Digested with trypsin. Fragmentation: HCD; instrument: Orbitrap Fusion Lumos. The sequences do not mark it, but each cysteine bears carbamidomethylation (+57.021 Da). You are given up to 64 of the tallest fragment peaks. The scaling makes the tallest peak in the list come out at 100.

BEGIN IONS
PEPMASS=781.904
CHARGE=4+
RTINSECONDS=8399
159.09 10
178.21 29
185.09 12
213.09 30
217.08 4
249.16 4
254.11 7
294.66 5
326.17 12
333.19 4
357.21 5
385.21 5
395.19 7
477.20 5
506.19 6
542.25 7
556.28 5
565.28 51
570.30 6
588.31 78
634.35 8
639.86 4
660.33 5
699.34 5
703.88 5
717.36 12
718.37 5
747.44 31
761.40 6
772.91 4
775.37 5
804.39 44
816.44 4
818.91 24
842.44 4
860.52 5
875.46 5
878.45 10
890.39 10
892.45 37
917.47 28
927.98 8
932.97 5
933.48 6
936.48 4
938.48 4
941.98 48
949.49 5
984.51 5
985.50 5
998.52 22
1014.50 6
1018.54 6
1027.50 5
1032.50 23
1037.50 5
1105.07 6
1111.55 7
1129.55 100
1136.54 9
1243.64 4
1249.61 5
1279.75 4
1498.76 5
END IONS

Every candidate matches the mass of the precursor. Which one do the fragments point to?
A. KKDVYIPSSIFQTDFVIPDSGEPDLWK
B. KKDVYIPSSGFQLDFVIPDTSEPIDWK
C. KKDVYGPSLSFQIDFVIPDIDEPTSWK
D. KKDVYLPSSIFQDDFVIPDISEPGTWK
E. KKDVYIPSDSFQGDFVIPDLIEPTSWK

The answer is D, KKDVYLPSSIFQDDFVIPDISEPGTWK.

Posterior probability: 99%
Peak annotations:
ion	m/z
y(2)	333.19
y(5)	588.31
y(5)²⁺	294.66
y(6)	717.36
y(7)	804.39
y(8)	917.47
y(9)	1032.50
y(10)	1129.55
y(10)²⁺	565.28
y(26)²⁺	1498.76
b(5)	634.35
b(6)	747.44
b(11)²⁺	639.86
b(12)²⁺	703.88
b(13)²⁺	761.40
b(14)²⁺	818.91
b(15)²⁺	892.45
b(16)²⁺	941.98
b(17)²⁺	998.52
y(5)-H2O	570.30
y(6)-H2O	699.34
y(10)-H2O	1111.55
y(10)-H2O²⁺	556.28
b(16)-H2O²⁺	932.97
int(PS)	185.09
int(PD)	213.09
int(SE)	217.08
int(IPD)	326.17
int(LPSS)	385.21
int(DDFV)	477.20
int(FQDD)	506.19
int(PDISE)	542.25
int(PSSIFQ)	660.33
W immonium	159.09
b(16)-H2O²⁺ 13C	933.48